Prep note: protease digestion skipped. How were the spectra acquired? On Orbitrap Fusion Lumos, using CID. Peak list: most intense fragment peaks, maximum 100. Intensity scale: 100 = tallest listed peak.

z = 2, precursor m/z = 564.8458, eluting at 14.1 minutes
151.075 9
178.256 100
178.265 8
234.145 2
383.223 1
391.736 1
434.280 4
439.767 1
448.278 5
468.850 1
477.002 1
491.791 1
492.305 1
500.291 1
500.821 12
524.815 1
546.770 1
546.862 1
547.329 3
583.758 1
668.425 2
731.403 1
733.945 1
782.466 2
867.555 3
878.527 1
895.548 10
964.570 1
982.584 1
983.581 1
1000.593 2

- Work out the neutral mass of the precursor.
  1127.677 Da, the result of (m/z minus 1.00728) times 2.

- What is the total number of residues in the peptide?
  Residues: 10.

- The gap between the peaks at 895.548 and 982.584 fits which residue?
  Gap: 87.036 | Match: serine (S) | Residue mass: 87.032

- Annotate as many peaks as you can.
  234.145  y2 +SK
731.403  y7
1000.593  y9 +IR
668.425  b6
782.466  b7 +N
391.736  b7^2
895.548  b8 +I
448.278  b8^2
982.584  b9 +S
491.791  b9^2
383.223  b7-NH3^2
878.527  b8-NH3
439.767  b8-NH3^2
964.570  b9-H2O
867.555  a8
983.581  b9 iso1

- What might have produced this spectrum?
  - KIRAAQNISK (0.99)

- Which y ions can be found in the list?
  y2, y7 and y9.

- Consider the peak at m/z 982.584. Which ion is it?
  The annotation at m/z 982.584 is b9, which stands for the first 9 residues (KIRAAQNIS), charge 1+.